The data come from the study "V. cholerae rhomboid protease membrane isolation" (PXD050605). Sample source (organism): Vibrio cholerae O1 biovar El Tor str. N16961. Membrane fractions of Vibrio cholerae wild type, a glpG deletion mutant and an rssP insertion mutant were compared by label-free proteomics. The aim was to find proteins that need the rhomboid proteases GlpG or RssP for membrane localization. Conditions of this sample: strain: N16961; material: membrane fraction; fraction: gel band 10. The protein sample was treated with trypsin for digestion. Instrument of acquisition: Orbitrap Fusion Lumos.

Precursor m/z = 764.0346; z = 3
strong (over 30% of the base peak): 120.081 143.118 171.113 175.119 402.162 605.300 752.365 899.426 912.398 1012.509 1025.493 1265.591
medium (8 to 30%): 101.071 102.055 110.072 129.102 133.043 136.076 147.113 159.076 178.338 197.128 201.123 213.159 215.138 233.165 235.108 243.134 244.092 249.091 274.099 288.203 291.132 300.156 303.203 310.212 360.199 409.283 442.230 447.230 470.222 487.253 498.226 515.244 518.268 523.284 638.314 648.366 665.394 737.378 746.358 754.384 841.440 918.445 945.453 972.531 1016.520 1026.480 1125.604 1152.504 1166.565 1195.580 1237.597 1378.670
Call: AVEAAIEHNC[Carbamidomethyl]GLIC[Carbamidomethyl]FSASGGAR
Probability: 0.90
Also possible: none close
Calculated monoisotopic mass: 2289.0630 Da; Bond coverage: 13 of 21; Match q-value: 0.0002; Observed mass: 2289.082 Da; Stretches of unproven order: A1-V2, I6-C10, G19-A21
Identified fragments: 102.055 Imm-E, 110.072 Imm-H, 120.081 Imm-F, 133.043 Imm-C(cam), 143.118 a2, 159.076 internal SA, 171.113 b2, 175.119 y1, 215.138 internal IE-CO, 235.108 internal FS, 243.134 internal IE, 300.156 b3, 360.199 y4, 442.230 b5, 447.230 y5, 518.268 y6, 605.300 y7, 752.365 y8, 912.398 y9, 1025.493 y10, 1152.504 b11, 1195.580 y12, 1237.597 a12, 1265.591 b12, 1378.670 b13